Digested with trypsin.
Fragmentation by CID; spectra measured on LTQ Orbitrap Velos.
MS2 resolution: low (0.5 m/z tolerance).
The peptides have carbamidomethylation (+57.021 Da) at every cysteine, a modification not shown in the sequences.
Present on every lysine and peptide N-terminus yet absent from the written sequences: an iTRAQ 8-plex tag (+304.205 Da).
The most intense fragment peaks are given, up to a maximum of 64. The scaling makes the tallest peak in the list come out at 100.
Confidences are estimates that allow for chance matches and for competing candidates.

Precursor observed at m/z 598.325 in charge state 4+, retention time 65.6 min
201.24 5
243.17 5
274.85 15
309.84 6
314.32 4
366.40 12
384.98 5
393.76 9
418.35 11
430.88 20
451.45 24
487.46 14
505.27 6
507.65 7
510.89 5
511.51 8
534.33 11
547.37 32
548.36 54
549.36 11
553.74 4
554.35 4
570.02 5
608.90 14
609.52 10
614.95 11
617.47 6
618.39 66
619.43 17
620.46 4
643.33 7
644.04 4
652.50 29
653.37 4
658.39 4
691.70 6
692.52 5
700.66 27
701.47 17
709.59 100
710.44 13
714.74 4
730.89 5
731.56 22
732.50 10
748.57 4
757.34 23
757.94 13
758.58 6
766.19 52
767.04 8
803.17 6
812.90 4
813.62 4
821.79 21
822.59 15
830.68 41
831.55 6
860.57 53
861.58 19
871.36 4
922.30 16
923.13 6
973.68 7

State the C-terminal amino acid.
Lysine, i.e. K.

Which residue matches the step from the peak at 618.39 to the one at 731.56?
Spacing 113.17 -> leucine or isoleucine (L/I), residue mass 113.08.

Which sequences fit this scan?
- LEALELNECIDHTPK (near certain)

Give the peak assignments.
| m/z | ion |
|---|---|
| 548.36 | y2 +PK |
| 274.85 | y2 2+ |
| 393.76 | y4 2+ +HT |
| 652.50 | y8 2+ |
| 709.59 | y9 2+ +N |
| 766.19 | y10 2+ +L |
| 830.68 | y11 2+ +E |
| 418.35 | b1 +L |
| 547.37 | b2 +E |
| 618.39 | b3 +A |
| 731.56 | b4 +L |
| 366.40 | b4 2+ |
| 860.57 | b5 +E |
| 430.88 | b5 2+ |
| 973.68 | b6 +L |
| 487.46 | b6 2+ |
| 608.90 | b8 2+ +NE |
| 451.45 | y1 or y5 2+ |
| 922.30 | b13 2+ or y13 2+ |
| 549.36 | y2 iso1 |
| 619.43 | b3 iso1 |
| 732.50 | b4 iso1 |
| 861.58 | b5 iso1 |

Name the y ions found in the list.
y2, y4, y8, y9, y10 and y11.